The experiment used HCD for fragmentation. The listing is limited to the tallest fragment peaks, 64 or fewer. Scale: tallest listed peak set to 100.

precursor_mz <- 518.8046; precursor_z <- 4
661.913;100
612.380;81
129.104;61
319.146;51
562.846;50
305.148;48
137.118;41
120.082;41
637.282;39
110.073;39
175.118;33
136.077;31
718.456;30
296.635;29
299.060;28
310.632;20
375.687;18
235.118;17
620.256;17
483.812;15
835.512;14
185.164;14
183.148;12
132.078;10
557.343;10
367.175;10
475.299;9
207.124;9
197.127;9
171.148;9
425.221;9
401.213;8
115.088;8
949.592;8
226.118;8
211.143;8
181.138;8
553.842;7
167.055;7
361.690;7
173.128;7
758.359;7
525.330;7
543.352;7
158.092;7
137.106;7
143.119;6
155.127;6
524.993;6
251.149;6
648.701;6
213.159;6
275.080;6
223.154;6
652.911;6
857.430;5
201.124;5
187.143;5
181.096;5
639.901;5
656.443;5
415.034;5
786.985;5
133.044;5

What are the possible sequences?
KNC[Carbamidomethyl]PHIVVGTPGRILALAR (very strong)

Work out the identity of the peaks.
y13(2+): 661.913
y12(2+): 612.380
b5(2+): 319.146
y11(2+): 562.846
b5: 637.282
Imm-H: 110.073
y1: 175.118
y14(2+): 718.456
b5-NH3(2+): 310.632
b6(2+): 375.687
int. PH: 235.118
b5-NH3: 620.256
y9(2+): 483.812
y16(2+): 835.512
int. IV-CO: 185.164
y16(3+): 557.343
b6-NH3(2+): 367.175
y9-NH3(2+): 475.299
int. PH-CO: 207.124
b7(2+): 425.221
y9-NH3: 949.592
b2-NH3: 226.118
y11-H2O(2+): 553.842
y10-H2O(2+): 525.330
y1-NH3: 158.092
y15(3+): 524.993
int. HI: 251.149
y18(3+): 648.701
int. IV: 213.159
int. NC[Carbamidomethyl]: 275.080
int. HI-CO: 223.154
y13-H2O(2+): 652.911
y6: 656.443
y15(2+): 786.985